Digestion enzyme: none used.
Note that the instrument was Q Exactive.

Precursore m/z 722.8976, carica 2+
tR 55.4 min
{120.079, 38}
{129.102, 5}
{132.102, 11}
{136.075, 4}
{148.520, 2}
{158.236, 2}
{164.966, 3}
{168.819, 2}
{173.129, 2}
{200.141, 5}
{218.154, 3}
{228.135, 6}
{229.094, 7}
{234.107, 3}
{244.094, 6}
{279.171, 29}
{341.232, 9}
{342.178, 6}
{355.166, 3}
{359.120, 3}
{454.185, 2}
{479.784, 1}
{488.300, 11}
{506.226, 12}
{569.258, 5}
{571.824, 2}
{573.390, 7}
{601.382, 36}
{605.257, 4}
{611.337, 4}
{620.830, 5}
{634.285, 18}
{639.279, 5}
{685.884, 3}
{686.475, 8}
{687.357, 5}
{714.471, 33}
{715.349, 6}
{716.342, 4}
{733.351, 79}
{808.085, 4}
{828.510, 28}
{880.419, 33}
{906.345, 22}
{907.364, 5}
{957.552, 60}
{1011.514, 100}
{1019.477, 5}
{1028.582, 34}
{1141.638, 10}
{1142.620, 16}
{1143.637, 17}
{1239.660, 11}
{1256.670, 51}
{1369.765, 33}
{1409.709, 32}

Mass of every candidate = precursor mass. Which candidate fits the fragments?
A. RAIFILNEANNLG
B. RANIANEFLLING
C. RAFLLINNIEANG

Answer: A
Matched b and y ions stand at 11 for A, 3 for B and 5 for C.

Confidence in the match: 0.99
Ion assignments:
mz,ion
120.08,imm F
200.14,internal-LN-CO
228.14,internal-LN
229.09,internal-NN
244.09,internal-NE
341.23,b3
342.18,internal-NNL
488.30,b4
571.82,b10 2+
573.39,a5
601.38,b5
686.48,a6
714.47,b6
828.51,b7
957.55,b8
1028.58,b9
1142.62,b10
1239.66,b11-NH3
1256.67,b11
1369.77,b12